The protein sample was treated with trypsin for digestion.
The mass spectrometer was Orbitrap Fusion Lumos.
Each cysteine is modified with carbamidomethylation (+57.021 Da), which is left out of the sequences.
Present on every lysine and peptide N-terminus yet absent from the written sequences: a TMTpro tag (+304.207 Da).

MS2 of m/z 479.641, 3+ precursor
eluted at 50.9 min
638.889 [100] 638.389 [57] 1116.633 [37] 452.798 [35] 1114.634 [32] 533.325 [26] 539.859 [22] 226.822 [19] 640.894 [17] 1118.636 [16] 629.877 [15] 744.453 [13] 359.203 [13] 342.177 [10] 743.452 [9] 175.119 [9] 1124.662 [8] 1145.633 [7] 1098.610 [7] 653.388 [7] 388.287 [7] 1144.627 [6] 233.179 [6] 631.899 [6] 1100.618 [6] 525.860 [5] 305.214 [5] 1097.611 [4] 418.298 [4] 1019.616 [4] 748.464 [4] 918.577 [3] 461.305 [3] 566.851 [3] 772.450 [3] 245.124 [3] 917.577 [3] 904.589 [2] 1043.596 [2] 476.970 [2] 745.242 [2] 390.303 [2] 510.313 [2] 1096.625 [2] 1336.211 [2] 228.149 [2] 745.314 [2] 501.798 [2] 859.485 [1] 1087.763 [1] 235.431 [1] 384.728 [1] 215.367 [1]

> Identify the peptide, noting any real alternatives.
IDIKPSR
Certainty: good

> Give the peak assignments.
| m/z | ion |
|---|---|
| 175.119 | y1 |
| 245.124 | y2-NH3 |
| 305.214 | tag ion |
| 342.177 | y3-NH3 |
| 359.203 | y3 |
| 390.303 | a1 |
| 418.298 | b1 |
| 452.798 | y5++ |
| 501.798 | y6-NH3++ |
| 510.313 | y6++ |
| 533.325 | b2 |
| 539.859 | b4++ |
| 631.899 | b6++ |
| 904.589 | y5 |
| 1019.616 | y6 |

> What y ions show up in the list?
y1, y3, y5 and y6.

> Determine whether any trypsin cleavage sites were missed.
The peptide contains none.